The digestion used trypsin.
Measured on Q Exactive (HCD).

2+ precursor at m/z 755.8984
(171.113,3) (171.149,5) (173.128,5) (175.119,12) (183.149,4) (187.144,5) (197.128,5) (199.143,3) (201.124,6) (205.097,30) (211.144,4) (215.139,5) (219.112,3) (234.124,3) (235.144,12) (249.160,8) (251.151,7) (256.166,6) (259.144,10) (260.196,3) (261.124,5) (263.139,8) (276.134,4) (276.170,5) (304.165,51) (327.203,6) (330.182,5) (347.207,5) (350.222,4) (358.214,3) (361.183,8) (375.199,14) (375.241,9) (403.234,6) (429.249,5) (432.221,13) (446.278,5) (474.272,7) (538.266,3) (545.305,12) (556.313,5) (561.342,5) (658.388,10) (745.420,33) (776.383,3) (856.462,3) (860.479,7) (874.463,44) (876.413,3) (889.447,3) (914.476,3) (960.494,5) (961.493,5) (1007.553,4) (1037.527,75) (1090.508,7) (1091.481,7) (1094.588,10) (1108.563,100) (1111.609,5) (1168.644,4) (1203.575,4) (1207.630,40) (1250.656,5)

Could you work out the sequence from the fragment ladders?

The precursor's neutral mass is 1509.782 Da, given m/z 755.8984 and charge 2+.

y series, read from the C-terminus, beginning at water plus a proton (19.018):
y1 175.119: +156.101 = R
y ion 361.183: +186.064 = perhaps W, or A + D, or E + G (order unknown)
y ion 432.221: +71.038 = A
y ion 545.305: +113.084 = L/I
y ion 658.388: +113.083 = L/I
y ion 745.420: +87.032 = S
y ion 874.463: +129.043 = E
y ion 1037.527: +163.064 = Y
y ion 1108.563: +71.036 = A
MH+ - last y ion: 402.23 = residues left unassigned

b series, read from the N-terminus, beginning at a proton (1.007):
b2 205.097: +204.090 = perhaps F + G (order unknown)
b3 304.165: +99.068 = V
b4 403.234: +99.069 = V
b5 474.272: +71.038 = A
b ion 1207.630: +733.358 = residues left unassigned
Last b ion to MH+ minus water: 285.15 = perhaps E + R, or V + W (order unknown)

b 1207.630 plus y 361.183 differs from the neutral mass plus two protons by 57.02 = G
b 1207.630 plus y 175.119 differs from the neutral mass plus two protons by 129.05 = E

That gives <204.090>VVAYESLLAGER; these steps do not settle the rest. Leu and Ile weigh the same, so both are written L.

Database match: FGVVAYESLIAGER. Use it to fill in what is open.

204.090: FG, 204.090 by calculation
Calculated mass 1509.783 Da; observed 1509.782 Da.

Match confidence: confident, 99%
Labelled peaks:
internal VA: 171.113
internal VV-CO: 171.149
internal SL-CO: 173.128
y1: 175.119
internal VV: 199.143
internal SL: 201.124
b2: 205.097
internal GVV: 256.166
a3: 276.170
b3: 304.165
internal GVVA: 327.203
y3: 361.183
a4: 375.241
b4: 403.234
y4: 432.221
a5: 446.278
b5: 474.272
y5: 545.305
y6: 658.388
y7: 745.420
y8: 874.463
y9: 1037.527
y10: 1108.563
b12: 1207.630